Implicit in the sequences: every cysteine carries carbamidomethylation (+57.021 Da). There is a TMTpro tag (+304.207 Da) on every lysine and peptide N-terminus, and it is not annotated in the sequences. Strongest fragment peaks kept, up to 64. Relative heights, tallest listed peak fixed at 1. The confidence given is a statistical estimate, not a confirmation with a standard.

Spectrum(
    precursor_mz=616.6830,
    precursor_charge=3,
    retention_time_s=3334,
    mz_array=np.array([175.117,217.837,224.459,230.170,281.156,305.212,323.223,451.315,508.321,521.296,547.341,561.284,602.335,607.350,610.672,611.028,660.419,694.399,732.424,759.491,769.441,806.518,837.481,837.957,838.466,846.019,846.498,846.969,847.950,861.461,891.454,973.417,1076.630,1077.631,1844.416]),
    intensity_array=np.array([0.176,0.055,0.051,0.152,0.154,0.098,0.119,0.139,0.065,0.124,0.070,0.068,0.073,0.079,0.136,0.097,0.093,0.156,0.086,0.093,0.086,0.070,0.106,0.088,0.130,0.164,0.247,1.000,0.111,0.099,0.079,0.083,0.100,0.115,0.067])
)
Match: IEIVVVGTGDRTER
Estimated probability: 90%
Modified residues: only the fixed ones; Formula: C73[13C]7H139N21[15N]2O26; Monoisotopic mass: 1847.0437 Da; Precursor mass error: -8.9 ppm; Explained intensity: 20%; Backbone bonds with an ion: 5 of 13; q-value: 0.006; Observed mass: 1847.027 Da
Peak labels: 175.117 -> y1 | 281.156 -> y4++ | 305.212 -> tag ion | 547.341 -> b2 | 610.672 -> precursor-H2O+++ | 660.419 -> b3 | 759.491 -> b4 | 837.481 -> b13++

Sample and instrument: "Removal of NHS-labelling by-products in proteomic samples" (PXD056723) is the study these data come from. Species in the dataset: Homo sapiens and Bos taurus. Tryptic digests labelled with TMTpro, quenched/treated with Tris, hydroxylamine or methylamine (or methanol, ammonium hydroxide for protein mix, 3 h); channels pooled and phosphopeptides enriched with magnetic Zr IMAC beads; LC-MS/MS on Orbitrap Ascend. The sample: strain: Expi293; material: cell line tryptic peptides; treatment: Tris quench. enzyme=trypsin. Mass spectrometer Orbitrap Ascend, fragmentation HCD.